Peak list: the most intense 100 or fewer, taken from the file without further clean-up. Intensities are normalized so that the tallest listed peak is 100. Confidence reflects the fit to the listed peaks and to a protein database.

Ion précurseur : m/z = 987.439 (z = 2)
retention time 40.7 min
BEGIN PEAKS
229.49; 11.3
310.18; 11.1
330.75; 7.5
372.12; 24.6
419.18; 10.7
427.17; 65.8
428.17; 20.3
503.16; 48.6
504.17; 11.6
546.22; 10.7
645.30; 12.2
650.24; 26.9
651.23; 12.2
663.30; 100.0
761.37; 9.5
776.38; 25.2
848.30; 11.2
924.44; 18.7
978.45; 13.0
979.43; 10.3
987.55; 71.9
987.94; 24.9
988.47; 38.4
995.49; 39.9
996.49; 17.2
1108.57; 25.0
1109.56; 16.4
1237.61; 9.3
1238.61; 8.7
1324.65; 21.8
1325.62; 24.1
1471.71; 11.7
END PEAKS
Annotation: y2 (310.18), y7 (924.44), y8 (995.49), y9 (1108.57), y10 (1237.61), y11 (1324.65), y12 (1471.71), b3 (372.12), b4 (503.16), b5 (650.24), y8-NH3 (978.45), b7-H2O (848.30), b4 13C (504.17), b5 13C (651.23), y8 13C (996.49), y10 13C (1238.61)
Best match: C(pyrocam)LDMFSELAENKENYK
Match confidence: 0.70
Precursor neutral mass: 1972.863 Da

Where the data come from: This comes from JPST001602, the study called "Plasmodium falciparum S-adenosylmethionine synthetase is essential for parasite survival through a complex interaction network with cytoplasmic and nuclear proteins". Experimental condition: organism: Plasmodium falciparum; strain: NF54; extract: streptavidin pull-down of biotinylated proteins; method: nanoLC-MS/MS Orbitrap Exploris 480 DDA positive mode. The digesting enzyme was trypsin. These are HCD spectra.